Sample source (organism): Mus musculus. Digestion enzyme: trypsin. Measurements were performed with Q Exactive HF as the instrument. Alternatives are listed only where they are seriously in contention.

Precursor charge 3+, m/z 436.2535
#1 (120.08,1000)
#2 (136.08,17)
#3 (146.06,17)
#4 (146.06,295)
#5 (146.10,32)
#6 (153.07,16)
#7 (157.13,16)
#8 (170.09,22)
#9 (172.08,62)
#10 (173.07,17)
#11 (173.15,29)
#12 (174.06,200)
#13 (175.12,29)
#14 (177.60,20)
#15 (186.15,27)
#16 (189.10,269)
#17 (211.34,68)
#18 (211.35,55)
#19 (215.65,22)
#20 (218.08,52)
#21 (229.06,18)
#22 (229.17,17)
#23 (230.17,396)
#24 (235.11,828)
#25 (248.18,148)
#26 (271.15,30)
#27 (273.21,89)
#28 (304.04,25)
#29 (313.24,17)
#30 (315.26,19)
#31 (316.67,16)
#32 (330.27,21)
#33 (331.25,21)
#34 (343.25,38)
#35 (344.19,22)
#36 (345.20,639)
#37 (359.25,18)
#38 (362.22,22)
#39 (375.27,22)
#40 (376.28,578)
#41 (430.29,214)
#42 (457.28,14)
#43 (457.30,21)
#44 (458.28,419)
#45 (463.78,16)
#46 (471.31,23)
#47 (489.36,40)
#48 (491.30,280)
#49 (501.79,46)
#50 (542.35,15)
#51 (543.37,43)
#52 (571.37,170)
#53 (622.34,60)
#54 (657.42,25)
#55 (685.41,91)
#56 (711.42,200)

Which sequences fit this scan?
(tmt)-DILNMDK(tmt) (99%)

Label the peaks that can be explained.
230.17 -> intact tag, 345.20 -> b1, 359.25 -> y1-NH3, 376.28 -> y1, 430.29 -> a2, 458.28 -> b2, 491.30 -> y2, 543.37 -> a3, 571.37 -> b3, 622.34 -> y3, 657.42 -> a4, 685.41 -> b4